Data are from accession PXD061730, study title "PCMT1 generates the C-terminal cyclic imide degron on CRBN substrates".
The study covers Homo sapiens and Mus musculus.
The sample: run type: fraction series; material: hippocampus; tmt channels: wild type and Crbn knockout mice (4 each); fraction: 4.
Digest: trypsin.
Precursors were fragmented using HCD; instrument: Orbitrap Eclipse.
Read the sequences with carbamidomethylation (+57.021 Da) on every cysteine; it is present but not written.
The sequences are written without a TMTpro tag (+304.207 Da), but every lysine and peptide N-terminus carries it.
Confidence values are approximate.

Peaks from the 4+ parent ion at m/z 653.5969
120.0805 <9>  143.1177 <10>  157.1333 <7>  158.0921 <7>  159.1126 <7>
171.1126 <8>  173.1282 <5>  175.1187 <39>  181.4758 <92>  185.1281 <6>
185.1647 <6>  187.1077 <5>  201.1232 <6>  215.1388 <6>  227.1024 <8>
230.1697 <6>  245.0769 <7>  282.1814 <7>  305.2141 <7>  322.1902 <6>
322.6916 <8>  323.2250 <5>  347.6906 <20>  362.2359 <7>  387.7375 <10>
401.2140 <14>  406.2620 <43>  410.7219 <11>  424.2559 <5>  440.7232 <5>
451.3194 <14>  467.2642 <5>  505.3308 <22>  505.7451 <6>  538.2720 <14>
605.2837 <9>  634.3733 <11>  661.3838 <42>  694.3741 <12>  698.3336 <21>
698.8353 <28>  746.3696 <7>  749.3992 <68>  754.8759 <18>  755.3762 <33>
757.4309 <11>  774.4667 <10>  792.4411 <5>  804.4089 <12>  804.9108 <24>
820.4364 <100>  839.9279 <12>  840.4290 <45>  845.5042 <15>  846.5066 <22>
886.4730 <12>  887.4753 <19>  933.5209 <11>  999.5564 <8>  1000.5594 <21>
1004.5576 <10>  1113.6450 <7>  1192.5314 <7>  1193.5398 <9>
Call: TVEDAIAVLSVAEEADRHPER (99%)
PTMs: only the fixed ones
Elemental formula: C105[13C]7H184N30[15N]2O39
Precursor error: +0.4 ppm
Intensity explained: 55%
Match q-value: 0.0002
Neutral mass: 2610.358 Da
Stretches of unproven order: S10-V11, A12-E14, A15-D16, P19-E20
Explained peaks: y1 (175.12); y3 (401.21); y4 (538.27); y5 (694.37); y5 2+ (347.69); y7 2+ (440.72); y10 2+ (605.28); y12 2+ (698.33); y13 2+ (754.88); y14 2+ (804.41); y15 2+ (839.93); b1 (406.26); b2 (505.33); b3 (634.37); b4 (749.40); b5 (820.44); b6 (933.52); b7 (1004.56); y1-NH3 (158.09); y10-NH3 (1192.53); y13-NH3 2+ (746.37); a5 (792.44); internal AV-CO (143.12); internal AI-CO (157.13); internal SV-CO (159.11); internal AV (171.11); internal LS-CO (173.13); internal AI (185.13); internal SV (187.11); internal LS (201.12); internal PE (227.10); internal ED (245.08); whole tag (305.21); y12 2+ 13C (698.84); y10-NH3 13C (1193.54)